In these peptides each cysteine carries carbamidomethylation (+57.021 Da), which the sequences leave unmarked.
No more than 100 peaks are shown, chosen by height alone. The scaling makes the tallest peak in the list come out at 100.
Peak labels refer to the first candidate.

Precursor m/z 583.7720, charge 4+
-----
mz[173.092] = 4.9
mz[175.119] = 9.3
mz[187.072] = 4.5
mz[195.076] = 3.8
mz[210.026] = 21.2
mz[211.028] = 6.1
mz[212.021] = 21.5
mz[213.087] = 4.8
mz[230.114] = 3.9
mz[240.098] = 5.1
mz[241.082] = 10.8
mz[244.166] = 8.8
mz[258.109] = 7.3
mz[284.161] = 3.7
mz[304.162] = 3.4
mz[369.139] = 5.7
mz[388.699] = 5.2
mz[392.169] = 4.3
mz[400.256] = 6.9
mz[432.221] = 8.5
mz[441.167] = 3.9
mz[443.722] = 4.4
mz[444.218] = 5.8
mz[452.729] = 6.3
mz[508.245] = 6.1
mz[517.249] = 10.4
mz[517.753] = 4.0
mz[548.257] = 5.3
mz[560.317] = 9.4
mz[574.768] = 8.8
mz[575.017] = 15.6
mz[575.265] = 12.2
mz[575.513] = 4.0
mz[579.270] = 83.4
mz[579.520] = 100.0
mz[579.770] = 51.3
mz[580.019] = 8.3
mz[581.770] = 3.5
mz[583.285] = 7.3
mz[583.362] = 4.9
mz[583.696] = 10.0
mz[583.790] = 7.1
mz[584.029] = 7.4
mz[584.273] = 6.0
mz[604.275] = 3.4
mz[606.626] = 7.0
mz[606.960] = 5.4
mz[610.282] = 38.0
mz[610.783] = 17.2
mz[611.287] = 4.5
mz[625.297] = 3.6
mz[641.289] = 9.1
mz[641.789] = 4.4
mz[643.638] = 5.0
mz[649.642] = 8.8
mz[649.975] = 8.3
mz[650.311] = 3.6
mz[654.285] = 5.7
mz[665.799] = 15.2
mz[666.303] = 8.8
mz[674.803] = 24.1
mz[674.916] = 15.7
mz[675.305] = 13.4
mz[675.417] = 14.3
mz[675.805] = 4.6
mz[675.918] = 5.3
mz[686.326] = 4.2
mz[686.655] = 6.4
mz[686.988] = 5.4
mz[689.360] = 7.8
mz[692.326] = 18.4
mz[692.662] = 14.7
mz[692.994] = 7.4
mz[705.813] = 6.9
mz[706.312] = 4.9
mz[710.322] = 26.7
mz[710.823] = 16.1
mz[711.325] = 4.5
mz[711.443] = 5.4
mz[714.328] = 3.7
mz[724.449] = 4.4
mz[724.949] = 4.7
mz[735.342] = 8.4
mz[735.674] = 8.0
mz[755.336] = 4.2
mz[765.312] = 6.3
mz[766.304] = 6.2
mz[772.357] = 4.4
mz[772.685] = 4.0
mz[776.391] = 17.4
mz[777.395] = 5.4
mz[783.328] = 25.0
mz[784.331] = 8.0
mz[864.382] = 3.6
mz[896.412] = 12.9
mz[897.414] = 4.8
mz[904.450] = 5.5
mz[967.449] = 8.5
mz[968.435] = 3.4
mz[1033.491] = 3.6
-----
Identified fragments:
mz,ion
175.119,y1
304.162,y2
432.221,y3
560.317,y4
689.360,y5
776.391,y6
388.699,y6++
904.450,y7
452.729,y7++
1033.491,y8
517.249,y8++
581.770,y9++
610.282,y10++
674.803,y11++
710.322,y12++
606.626,y15+++
649.642,y16+++
692.326,y17+++
735.342,y18+++
258.109,b2
443.722,y7-H2O++
444.218,y7-NH3++
508.245,y8-H2O++
665.799,y11-H2O++
240.098,b2-H2O
241.082,b2-NH3
369.139,b3-NH3
654.285,b5-NH3
783.328,b6-NH3
392.169,b6-NH3++
896.412,b7-NH3
967.449,b8-NH3
548.257,b9-H2O++
641.289,b11-H2O++
705.813,b12-H2O++
230.114,a2
579.270,precursor-H2O++++
579.520,precursor-NH3++++
187.072,internal-EG
517.753,y8++ M+1
579.770,precursor-NH3++++ M+1
580.019,precursor-NH3++++ M+2
606.960,y15+++ M+1
610.783,y10++ M+1
611.287,y10++ M+2
641.789,b11-H2O++ M+1
649.975,y16+++ M+1
650.311,y16+++ M+2
666.303,y11-H2O++ M+1
675.305,y11++ M+1
675.805,y11++ M+2
692.662,y17+++ M+1
692.994,y17+++ M+2
706.312,b12-H2O++ M+1
710.823,y12++ M+1
711.325,y12++ M+2
735.674,y18+++ M+1
777.395,y6 M+1
784.331,b6-NH3 M+1
897.414,b7-NH3 M+1
Potential peptides:
1. QEQERELAEGEEQSEKQER | 99%
Elemental formula: C92H150N30O41
Calculated monoisotopic mass: 2331.0575 Da
Error: +0.6 ppm
Share of listed intensity explained: 73%
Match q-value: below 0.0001
Source protein: Trichohyalin (TCHH, Q07283)
Protein positions: 142-160
Neutral mass: 2331.059 Da

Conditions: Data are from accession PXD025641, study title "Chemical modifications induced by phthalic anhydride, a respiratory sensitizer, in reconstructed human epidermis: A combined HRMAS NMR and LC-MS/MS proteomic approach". Sample: Homo sapiens. The sample: material: reconstructed human epidermis. Cleavage enzyme: trypsin. Spectrometer: Q Exactive HF.